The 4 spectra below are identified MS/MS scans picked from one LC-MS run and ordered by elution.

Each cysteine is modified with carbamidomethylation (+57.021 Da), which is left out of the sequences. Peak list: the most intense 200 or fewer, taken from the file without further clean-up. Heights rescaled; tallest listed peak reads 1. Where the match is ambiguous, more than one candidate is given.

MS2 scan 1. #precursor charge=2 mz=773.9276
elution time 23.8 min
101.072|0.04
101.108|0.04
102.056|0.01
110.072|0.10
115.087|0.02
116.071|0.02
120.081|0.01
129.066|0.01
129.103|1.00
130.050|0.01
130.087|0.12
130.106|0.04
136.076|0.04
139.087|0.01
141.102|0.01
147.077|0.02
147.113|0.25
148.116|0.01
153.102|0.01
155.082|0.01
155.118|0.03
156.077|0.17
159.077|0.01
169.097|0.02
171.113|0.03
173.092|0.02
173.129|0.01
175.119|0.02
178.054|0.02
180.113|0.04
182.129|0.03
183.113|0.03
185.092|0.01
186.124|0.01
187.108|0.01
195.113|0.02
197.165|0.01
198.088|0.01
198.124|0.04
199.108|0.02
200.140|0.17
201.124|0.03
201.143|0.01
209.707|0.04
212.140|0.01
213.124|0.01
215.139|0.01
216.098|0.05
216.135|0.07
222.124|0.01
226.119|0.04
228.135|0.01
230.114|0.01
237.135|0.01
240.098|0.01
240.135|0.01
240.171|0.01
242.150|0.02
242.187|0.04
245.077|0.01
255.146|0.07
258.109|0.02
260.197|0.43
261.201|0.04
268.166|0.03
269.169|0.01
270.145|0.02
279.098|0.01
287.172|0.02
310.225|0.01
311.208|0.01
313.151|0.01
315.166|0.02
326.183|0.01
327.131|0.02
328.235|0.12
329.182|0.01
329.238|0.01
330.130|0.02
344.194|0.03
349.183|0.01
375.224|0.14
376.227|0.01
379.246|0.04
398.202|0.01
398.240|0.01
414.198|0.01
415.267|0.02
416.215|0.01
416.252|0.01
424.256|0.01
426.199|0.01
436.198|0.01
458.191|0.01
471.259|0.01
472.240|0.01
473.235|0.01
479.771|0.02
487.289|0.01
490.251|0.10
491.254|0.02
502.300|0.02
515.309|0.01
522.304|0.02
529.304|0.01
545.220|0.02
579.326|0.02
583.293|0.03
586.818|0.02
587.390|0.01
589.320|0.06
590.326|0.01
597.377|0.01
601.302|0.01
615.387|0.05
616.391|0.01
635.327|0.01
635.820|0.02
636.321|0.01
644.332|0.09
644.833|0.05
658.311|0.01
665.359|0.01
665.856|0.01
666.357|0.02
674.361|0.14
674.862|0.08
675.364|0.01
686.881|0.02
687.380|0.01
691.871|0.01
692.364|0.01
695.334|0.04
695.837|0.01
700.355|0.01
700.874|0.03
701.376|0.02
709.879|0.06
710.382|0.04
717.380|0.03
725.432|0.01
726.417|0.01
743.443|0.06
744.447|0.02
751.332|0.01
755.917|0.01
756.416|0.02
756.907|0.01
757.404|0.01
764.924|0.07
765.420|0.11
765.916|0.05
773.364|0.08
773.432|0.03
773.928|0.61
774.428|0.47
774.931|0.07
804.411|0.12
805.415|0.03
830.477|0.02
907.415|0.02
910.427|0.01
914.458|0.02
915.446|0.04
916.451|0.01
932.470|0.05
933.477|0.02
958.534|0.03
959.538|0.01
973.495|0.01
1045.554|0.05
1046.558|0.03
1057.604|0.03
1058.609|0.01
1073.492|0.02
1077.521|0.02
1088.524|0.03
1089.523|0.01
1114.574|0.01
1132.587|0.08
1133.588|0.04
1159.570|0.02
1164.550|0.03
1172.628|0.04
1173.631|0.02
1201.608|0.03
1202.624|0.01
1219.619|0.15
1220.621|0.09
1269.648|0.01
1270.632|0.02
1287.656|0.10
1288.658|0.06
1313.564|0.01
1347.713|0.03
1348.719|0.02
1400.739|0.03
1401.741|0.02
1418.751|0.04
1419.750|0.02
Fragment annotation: 101.07 (Imm-Q) | 101.11 (a1) | 129.10 (y1-18) | 130.09 (y1-17) | 130.11 (y1-18 iso1) | 147.11 (y1) | 148.12 (y1 iso1) | 173.13 (internal SL-28) | 182.13 (b2-18) | 183.11 (b2-17) | 198.09 (internal QS-18) | 198.12 (internal KS-18) | 200.14 (b2) | 201.12 (internal SL) | 201.14 (b2 iso1) | 216.10 (internal QS) | 216.14 (internal KS) | 228.14 (internal QV) | 242.15 (internal LQ) | 242.19 (y2-18) | 260.20 (y2) | 261.20 (y2 iso1) | 287.17 (internal AKS) | 310.23 (b3-18) | 311.21 (b3-17) | 315.17 (internal SQV) | 328.24 (b3) | 329.18 (internal SLQ) | 329.24 (b3 iso1) | 330.13 (internal VDD) | 375.22 (y3) | 376.23 (y3 iso1) | 398.24 (b4-17) | 415.27 (b4) | 416.22 (internal SSLQ) | 416.25 (internal KSSL) | 458.19 (internal QVDD) | 471.26 (b9-17(2+)) | 472.24 (y4-18) | 479.77 (b9(2+)) | 490.25 (y4) | 491.25 (y4 iso1) | 502.30 (b5) | 529.30 (b10(2+)) | 586.82 (b11(2+)) | 587.39 (a6) | 589.32 (y5) | 590.33 (y5 iso1) | 597.38 (b6-18) | 601.30 (y11-18(2+)) | 615.39 (b6) | 616.39 (b6 iso1) | 635.33 (b12-18(2+)) | 635.82 (b12-17(2+)) | 636.32 (b12-17(2+) iso1) | 644.33 (b12(2+)) | 644.83 (b12(2+) iso1) | 665.36 (y12-18(2+)) | 665.86 (y12-18(2+) iso1) | 674.36 (y12(2+)) | 674.86 (y12(2+) iso1) | 675.36 (y12(2+) iso2) | 691.87 (b13-18(2+)) | 692.36 (b13-17(2+)) | 700.36 (y6-17) | 700.87 (b13(2+)) | 701.38 (b13(2+) iso1) | 709.88 (y13(2+)) | 710.38 (y13(2+) iso1) | 717.38 (y6) | 725.43 (b7-18) | 726.42 (b7-17) | 743.44 (b7) | 744.45 (b7 iso1) | 764.92 (precursor-18(2+)) | 765.42 (precursor-17(2+)) | 765.92 (precursor-17(2+) iso1) | 773.93 (precursor(2+)) | 774.43 (precursor(2+) iso1) | 774.93 (precursor(2+) iso2) | 804.41 (y7) | 805.42 (y7 iso1) | 830.48 (b8) | 914.46 (y8-18) | 915.45 (y8-17) | 916.45 (y8-17 iso1) | 932.47 (y8) | 933.48 (y8 iso1) | 958.53 (b9) | 959.54 (b9 iso1) | 1045.55 (y9) | 1046.56 (y9 iso1) | 1057.60 (b10) | 1058.61 (b10 iso1) | 1114.57 (y10-18) | 1132.59 (y10) | 1133.59 (y10 iso1) | 1172.63 (b11) | 1173.63 (b11 iso1) | 1201.61 (y11-18) | 1219.62 (y11) | 1220.62 (y11 iso1) | 1269.65 (b12-18) | 1270.63 (b12-17) | 1287.66 (b12) | 1288.66 (b12 iso1) | 1347.71 (y12) | 1348.72 (y12 iso1) | 1400.74 (b13) | 1401.74 (b13 iso1) | 1418.75 (y13) | 1419.75 (y13 iso1)
Top hit: KAKSSLQSQVDDLK
Probability: 0.99
Mods: none
Elemental formula: C65H115N19O24
Monoisotopic mass: 1545.8362 Da
Mass error: +2.9 ppm
Intensity explained: 79%

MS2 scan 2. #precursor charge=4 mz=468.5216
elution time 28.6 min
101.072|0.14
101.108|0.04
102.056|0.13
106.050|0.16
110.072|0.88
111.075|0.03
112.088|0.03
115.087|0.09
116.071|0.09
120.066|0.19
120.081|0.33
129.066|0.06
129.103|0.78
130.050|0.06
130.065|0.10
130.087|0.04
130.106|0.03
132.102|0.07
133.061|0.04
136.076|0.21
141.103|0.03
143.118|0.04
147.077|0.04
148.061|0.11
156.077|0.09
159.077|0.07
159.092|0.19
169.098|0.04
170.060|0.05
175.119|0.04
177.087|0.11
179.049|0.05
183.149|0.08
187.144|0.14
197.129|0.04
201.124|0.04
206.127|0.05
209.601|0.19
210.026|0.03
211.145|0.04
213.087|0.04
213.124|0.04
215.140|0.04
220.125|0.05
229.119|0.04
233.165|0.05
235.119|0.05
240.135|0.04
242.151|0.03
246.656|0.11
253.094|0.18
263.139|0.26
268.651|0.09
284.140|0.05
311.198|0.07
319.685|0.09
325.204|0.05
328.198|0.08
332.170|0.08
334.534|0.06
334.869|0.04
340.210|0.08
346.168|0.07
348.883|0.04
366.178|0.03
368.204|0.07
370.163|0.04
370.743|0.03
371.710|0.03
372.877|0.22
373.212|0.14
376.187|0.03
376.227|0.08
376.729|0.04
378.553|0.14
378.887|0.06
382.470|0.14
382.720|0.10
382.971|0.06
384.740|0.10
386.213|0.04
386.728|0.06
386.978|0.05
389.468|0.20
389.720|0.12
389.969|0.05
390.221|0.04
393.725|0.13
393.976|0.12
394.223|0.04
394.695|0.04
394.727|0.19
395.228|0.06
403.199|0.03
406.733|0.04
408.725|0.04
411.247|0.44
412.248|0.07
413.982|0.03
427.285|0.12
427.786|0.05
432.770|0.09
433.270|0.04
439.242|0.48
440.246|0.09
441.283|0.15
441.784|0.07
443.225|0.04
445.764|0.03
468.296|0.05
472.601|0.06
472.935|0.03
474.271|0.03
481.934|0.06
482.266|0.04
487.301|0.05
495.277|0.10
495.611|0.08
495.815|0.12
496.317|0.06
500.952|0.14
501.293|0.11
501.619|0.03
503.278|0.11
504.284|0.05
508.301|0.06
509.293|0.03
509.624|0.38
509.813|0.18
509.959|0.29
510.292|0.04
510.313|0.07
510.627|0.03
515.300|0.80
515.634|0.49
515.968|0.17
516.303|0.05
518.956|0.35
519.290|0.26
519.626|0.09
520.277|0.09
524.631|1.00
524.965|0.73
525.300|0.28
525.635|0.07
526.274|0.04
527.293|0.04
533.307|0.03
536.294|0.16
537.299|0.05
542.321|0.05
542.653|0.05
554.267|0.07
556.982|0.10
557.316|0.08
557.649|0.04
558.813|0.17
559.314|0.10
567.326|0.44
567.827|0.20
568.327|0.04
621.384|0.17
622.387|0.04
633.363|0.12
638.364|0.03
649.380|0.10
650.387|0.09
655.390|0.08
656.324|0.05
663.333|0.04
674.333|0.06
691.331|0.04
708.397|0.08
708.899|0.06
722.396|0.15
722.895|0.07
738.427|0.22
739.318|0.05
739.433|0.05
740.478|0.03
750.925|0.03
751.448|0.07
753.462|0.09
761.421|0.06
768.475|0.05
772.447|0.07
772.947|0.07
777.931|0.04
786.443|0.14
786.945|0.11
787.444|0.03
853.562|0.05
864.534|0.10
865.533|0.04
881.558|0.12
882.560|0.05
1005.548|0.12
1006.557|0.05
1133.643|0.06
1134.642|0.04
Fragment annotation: 101.11 (a1) | 110.07 (Imm-H) | 111.08 (Imm-H iso1) | 112.09 (Imm-R-17) | 169.10 (b2-17) | 319.69 (b6-17(2+)) | 328.20 (b6(2+)) | 340.21 (b9(3+)) | 366.18 (internal IHD) | 368.20 (internal PGRG) | 376.23 (b7-17(2+)) | 376.73 (b7-17(2+) iso1) | 378.55 (b10(3+)) | 378.89 (b10(3+) iso1) | 384.74 (b7(2+)) | 432.77 (b8-17(2+)) | 433.27 (b8-17(2+) iso1) | 439.24 (internal PGRGA) | 440.25 (internal PGRGA iso1) | 441.28 (b8(2+)) | 441.78 (b8(2+) iso1) | 500.95 (b14(3+)) | 509.81 (b9(2+)) | 510.31 (b9(2+) iso1) | 524.63 (b15(3+)) | 524.97 (b15(3+) iso1) | 525.30 (b15(3+) iso2) | 525.64 (b15(3+) iso3) | 536.29 (internal PGRGAP) | 537.30 (internal PGRGAP iso1) | 556.98 (b16(3+)) | 557.32 (b16(3+) iso1) | 557.65 (b16(3+) iso2) | 558.81 (b10-17(2+)) | 559.31 (b10-17(2+) iso1) | 567.33 (b10(2+)) | 567.83 (b10(2+) iso1) | 568.33 (b10(2+) iso2) | 638.36 (b6-17) | 655.39 (b6) | 738.43 (y8) | 739.43 (y8 iso1) | 740.48 (a7) | 750.93 (b14(2+)) | 751.45 (b7-17) | 768.48 (b7) | 777.93 (b15-17(2+)) | 786.44 (b15(2+)) | 786.95 (b15(2+) iso1) | 787.44 (b15(2+) iso2) | 853.56 (a8) | 864.53 (b8-17) | 865.53 (b8-17 iso1) | 881.56 (b8) | 882.56 (b8 iso1) | 1133.64 (b10) | 1134.64 (b10 iso1)
Top hit: KGVVRDIIHDPGRGAPLA
Probability: 0.90
Mods: none
Elemental formula: C82H139N27O23
Monoisotopic mass: 1870.0537 Da
Mass error: +1.9 ppm
Intensity explained: 36%

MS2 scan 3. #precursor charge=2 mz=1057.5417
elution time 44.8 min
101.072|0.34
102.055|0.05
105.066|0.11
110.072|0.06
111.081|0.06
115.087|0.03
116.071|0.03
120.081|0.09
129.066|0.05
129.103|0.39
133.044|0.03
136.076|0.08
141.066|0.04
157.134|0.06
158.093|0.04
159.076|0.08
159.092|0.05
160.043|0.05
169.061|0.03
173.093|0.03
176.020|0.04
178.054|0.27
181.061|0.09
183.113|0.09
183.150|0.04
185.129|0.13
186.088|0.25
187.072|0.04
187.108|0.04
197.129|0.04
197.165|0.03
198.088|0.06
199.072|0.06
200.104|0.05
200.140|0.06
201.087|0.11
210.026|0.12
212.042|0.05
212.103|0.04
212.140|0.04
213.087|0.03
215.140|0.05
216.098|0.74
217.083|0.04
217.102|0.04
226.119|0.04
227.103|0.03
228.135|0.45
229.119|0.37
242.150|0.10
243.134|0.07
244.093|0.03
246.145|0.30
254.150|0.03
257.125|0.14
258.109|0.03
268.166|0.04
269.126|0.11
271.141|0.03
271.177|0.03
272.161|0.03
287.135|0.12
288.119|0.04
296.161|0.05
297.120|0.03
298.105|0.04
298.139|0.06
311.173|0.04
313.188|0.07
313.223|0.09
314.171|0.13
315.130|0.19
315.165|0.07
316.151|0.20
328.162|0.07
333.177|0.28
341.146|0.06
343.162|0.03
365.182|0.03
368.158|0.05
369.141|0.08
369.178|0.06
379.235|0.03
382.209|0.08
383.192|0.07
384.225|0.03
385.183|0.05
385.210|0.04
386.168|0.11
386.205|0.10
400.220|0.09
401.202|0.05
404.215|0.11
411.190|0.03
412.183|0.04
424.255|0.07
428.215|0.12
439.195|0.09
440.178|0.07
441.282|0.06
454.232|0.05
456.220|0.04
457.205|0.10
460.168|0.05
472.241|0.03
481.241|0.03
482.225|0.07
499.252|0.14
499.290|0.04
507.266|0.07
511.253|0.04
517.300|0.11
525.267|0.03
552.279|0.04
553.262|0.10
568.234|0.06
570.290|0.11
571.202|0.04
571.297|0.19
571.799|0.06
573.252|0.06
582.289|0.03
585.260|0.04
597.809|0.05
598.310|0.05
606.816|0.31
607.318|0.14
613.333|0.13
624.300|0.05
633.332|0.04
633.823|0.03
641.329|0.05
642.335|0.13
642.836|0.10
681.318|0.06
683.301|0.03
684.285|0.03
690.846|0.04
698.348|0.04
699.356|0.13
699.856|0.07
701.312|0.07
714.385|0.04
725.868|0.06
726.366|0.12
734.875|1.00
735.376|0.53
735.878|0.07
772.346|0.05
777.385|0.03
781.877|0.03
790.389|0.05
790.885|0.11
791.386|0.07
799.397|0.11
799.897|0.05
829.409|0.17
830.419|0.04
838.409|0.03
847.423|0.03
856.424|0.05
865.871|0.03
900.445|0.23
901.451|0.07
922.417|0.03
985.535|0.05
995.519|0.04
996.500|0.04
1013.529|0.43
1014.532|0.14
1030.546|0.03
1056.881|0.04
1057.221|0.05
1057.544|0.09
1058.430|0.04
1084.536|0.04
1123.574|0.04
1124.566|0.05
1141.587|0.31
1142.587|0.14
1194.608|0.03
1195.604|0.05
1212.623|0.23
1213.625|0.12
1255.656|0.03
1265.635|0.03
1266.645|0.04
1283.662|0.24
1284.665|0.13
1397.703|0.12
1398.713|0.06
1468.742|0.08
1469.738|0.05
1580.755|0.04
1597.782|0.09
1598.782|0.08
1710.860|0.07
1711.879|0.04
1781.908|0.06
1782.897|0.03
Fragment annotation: 101.07 (Imm-Q) | 102.06 (Imm-E) | 141.07 (internal AS-18) | 157.13 (internal AL-28) | 158.09 (internal QG-28) | 159.08 (internal AS) | 173.09 (internal AE-28) | 183.11 (b2-17) | 185.13 (internal AL) | 186.09 (internal QG) | 187.07 (internal DA) | 198.09 (internal SQ-18) | 199.07 (internal DT-18) | 200.10 (internal QA) | 200.14 (b2) | 201.09 (internal AE) | 215.14 (internal EL-28) | 216.10 (internal SQ) | 217.08 (internal DT) | 217.10 (internal SQ iso1) | 228.14 (y2-18) | 229.12 (y2-17) | 242.15 (internal LQ) | 243.13 (internal EL) | 246.15 (y2) | 254.15 (internal LAS-18) | 257.13 (internal AAN) | 269.13 (internal ASQ-18) | 271.14 (internal QAA) | 272.16 (internal LAS) | 287.14 (internal ASQ) | 288.12 (internal TDA) | 296.16 (internal AEL-18) | 297.12 (internal NAE-18) | 313.19 (internal ALQ) | 313.22 (b3) | 314.17 (internal AEL) | 315.13 (internal NAE) | 315.17 (y3-18) | 316.15 (y3-17) | 328.16 (internal AANA) | 333.18 (y3) | 384.23 (internal ALQA) | 385.18 (internal QAAN) | 385.21 (internal AELA) | 386.17 (internal ANAE) | 386.21 (y4-18) | 400.22 (internal LASQ) | 401.20 (internal TDAL) | 404.22 (y4) | 424.26 (b4-17) | 428.22 (internal DALQ) | 441.28 (b4) | 499.29 (y5-18) | 507.27 (b10(2+)) | 517.30 (y5) | 571.30 (b11(2+)) | 571.80 (b11(2+) iso1) | 597.81 (b12-18(2+)) | 598.31 (b12-18(2+) iso1) | 606.82 (b12(2+)) | 607.32 (b12(2+) iso1) | 613.33 (b6) | 633.33 (b13-18(2+)) | 633.82 (b13-17(2+)) | 642.34 (b13(2+)) | 642.84 (b13(2+) iso1) | 690.85 (b14-17(2+)) | 699.36 (b14(2+)) | 699.86 (b14(2+) iso1) | 714.39 (b7) | 725.87 (b15-18(2+)) | 726.37 (b15-17(2+)) | 734.88 (b15(2+)) | 735.38 (b15(2+) iso1) | 735.88 (b15(2+) iso2) | 790.39 (b16-18(2+)) | 790.89 (b16-17(2+)) | 791.39 (b16-17(2+) iso1) | 799.40 (b16(2+)) | 799.90 (b16(2+) iso1) | 829.41 (b8) | 830.42 (b8 iso1) | 847.42 (b17-17(2+)) | 900.45 (b9) | 901.45 (b9 iso1) | 985.54 (a10) | 995.52 (b10-18) | 996.50 (b10-17) | 1013.53 (b10) | 1014.53 (b10 iso1) | 1057.54 (precursor(2+)) | 1084.54 (y11-17) | 1123.57 (b11-18) | 1124.57 (b11-17) | 1141.59 (b11) | 1142.59 (b11 iso1) | 1194.61 (b12-18) | 1195.60 (b12-17) | 1212.62 (b12) | 1213.63 (b12 iso1) | 1266.65 (b13-17) | 1283.66 (b13) | 1284.67 (b13 iso1) | 1397.70 (b14) | 1398.71 (b14 iso1) | 1468.74 (b15) | 1469.74 (b15 iso1) | 1580.76 (b16-17) | 1597.78 (b16) | 1598.78 (b16 iso1) | 1710.86 (b17) | 1781.91 (b18) | 1782.90 (b18 iso1)
Top hit: KALQGDTDALQAANAELASQV
Probability: 0.99
Mods: none
Elemental formula: C88H148N26O34
Monoisotopic mass: 2113.0651 Da
Mass error: +1.8 ppm
Intensity explained: 74%

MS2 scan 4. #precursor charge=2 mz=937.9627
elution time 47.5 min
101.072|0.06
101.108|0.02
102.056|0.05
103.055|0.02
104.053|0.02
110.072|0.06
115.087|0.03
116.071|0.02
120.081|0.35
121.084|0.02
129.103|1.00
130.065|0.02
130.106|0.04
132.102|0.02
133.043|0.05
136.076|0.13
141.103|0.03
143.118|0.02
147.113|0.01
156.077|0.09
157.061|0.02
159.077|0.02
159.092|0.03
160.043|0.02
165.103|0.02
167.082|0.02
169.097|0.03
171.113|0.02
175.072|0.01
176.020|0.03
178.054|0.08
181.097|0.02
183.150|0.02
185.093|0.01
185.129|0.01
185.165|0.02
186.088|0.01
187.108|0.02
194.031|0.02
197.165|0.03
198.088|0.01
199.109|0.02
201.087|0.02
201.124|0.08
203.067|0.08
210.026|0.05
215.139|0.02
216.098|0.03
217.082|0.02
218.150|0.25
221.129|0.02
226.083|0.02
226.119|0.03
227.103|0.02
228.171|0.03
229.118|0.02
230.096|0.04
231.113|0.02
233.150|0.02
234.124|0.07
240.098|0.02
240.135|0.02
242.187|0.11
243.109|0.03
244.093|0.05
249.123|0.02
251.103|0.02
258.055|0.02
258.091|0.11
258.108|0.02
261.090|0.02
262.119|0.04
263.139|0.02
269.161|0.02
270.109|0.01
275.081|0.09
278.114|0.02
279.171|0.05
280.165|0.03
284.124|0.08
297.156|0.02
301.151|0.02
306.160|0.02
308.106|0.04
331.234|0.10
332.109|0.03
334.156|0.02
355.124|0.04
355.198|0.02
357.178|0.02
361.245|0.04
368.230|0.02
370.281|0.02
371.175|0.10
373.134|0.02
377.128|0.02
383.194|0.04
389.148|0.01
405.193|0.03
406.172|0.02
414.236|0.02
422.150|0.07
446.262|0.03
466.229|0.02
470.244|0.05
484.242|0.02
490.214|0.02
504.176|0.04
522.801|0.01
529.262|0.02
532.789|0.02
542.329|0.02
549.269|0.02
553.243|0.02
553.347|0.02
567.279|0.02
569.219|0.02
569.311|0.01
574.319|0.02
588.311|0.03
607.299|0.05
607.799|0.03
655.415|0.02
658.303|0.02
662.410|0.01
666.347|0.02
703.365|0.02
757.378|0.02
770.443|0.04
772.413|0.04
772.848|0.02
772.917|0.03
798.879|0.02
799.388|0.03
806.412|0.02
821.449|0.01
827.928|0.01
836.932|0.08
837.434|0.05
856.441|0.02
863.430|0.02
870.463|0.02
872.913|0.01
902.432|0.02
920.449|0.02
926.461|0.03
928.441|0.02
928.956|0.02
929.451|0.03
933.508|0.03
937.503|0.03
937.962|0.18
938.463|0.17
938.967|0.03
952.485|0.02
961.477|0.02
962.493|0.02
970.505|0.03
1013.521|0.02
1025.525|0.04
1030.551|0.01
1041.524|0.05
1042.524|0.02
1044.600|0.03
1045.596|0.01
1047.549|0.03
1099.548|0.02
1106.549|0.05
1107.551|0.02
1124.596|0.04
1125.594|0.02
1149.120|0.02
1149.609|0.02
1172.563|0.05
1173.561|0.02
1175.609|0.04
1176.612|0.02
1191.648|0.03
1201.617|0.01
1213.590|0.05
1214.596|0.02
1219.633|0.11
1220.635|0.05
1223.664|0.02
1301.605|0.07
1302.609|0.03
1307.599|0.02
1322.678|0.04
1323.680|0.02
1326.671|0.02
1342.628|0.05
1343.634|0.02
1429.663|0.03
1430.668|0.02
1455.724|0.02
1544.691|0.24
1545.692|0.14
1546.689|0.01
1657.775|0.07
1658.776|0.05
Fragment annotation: 101.07 (Imm-Q) | 101.11 (a1) | 120.08 (Imm-F) | 121.08 (Imm-F iso1) | 132.10 (y1) | 133.04 (Imm-C(cam)) | 136.08 (Imm-Y) | 242.19 (b2) | 279.17 (y2) | 370.28 (b3) | 542.33 (b5) | 553.24 (y4) | 588.31 (b10(2+)) | 655.42 (b6) | 770.44 (b7) | 798.88 (b13(2+)) | 928.96 (precursor-18(2+)) | 929.45 (precursor-17(2+)) | 933.51 (b8) | 937.96 (precursor(2+)) | 938.46 (precursor(2+) iso1) | 938.97 (precursor(2+) iso2) | 1047.55 (b9) | 1175.61 (b10) | 1176.61 (b10 iso1) | 1322.68 (b11) | 1323.68 (b11 iso1)
Top hit: KIKGDLDYNQFCNFL
Probability: 0.99
Mods: only the fixed ones
Elemental formula: C85H127N21O25S
Monoisotopic mass: 1873.9033 Da
Mass error: +4.0 ppm
Intensity explained: 19%

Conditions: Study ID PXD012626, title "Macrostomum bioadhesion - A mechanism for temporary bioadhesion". The sample comes from Macrostomum lignano. The proteins underwent Lys-N digestion. Fragment spectra were generated by HCD and measured on Q Exactive.